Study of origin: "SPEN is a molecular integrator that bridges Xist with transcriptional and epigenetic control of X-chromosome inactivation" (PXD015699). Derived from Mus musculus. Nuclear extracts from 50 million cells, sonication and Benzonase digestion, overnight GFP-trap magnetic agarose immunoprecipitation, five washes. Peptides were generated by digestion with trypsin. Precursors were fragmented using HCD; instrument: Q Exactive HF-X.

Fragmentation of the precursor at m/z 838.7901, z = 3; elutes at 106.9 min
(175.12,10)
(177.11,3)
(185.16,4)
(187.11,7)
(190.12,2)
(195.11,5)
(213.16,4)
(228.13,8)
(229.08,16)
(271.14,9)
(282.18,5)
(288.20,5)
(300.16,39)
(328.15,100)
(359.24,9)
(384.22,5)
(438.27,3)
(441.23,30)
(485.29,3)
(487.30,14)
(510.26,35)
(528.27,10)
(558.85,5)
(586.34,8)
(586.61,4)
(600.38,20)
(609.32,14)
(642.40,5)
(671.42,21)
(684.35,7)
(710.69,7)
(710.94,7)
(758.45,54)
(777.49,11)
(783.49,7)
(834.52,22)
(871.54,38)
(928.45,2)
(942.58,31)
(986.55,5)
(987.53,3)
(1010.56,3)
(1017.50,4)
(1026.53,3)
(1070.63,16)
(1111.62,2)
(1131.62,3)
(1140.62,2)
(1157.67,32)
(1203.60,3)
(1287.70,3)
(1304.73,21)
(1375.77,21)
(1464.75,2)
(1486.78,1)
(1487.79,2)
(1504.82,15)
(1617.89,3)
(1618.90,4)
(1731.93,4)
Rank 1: (ac)-ADVLSVGVNLEAFSQAISAIQALR
How sure: confident
PTMs: acetylation on the N-terminus
Backbone bonds with an ion: 20 of 23
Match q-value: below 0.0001
Protein: Mediator of RNA polymerase II transcription subunit 27 (Med27, Q9DB40)
Precursor neutral mass: 2513.348 Da
Residues the ladder does not order: A1-D2, V6-V8
Assignments: 175.12 is y1 | 185.16 is int. VL-CO | 187.11 is int. SV | 213.16 is int. VL | 228.13 is int. NL | 229.08 is b2 | 271.14 is int. GVN | 288.20 is y2 | 300.16 is a3 | 328.15 is b3 | 359.24 is y3 | 384.22 is int. GVNL | 441.23 is b4 | 487.30 is y4 | 510.26 is b5-H2O | 528.27 is b5 | 600.38 is y5 | 609.32 is b6-H2O | 671.42 is y6 | 758.45 is y7 | 871.54 is y8 | 942.58 is y9 | 1010.56 is b10 | 1070.63 is y10 | 1157.67 is y11 | 1287.70 is y12-NH3 | 1304.73 is y12 | 1375.77 is y13 | 1487.79 is y14-NH3 | 1504.82 is y14 | 1617.89 is y15 | 1618.90 is y15 isotope | 1731.93 is y16